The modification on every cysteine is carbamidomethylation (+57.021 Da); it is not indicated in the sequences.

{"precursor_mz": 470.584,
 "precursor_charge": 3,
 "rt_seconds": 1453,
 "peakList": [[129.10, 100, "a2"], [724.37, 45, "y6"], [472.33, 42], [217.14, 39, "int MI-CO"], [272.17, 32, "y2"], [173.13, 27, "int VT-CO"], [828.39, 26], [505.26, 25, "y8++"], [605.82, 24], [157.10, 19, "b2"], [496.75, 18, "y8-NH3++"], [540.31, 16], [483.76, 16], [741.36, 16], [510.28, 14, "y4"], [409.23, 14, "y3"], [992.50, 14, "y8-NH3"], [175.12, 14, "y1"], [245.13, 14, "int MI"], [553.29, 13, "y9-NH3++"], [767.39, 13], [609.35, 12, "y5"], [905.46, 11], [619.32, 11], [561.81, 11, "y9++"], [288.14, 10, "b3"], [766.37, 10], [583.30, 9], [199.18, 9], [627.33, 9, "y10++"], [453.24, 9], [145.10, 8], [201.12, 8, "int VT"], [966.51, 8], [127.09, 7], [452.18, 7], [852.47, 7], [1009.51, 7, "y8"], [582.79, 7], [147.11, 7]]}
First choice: GVMINK(carb)DVTHPR
Chance of being right: 70%
Competing matches: something unlisted (prob. 30%)
Measured neutral mass: 1408.730 Da

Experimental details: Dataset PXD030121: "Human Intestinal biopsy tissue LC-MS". The sample derives from Homo sapiens. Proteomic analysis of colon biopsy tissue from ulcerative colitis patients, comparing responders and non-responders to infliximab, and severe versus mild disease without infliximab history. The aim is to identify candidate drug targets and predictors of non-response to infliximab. Recorded for this sample: material: colon biopsy tissue; clinical group: severe ulcerative colitis; treatment: none (no infliximab history). The protease here was trypsin. Note that the data were acquired on Orbitrap Exploris 480 with HCD fragmentation.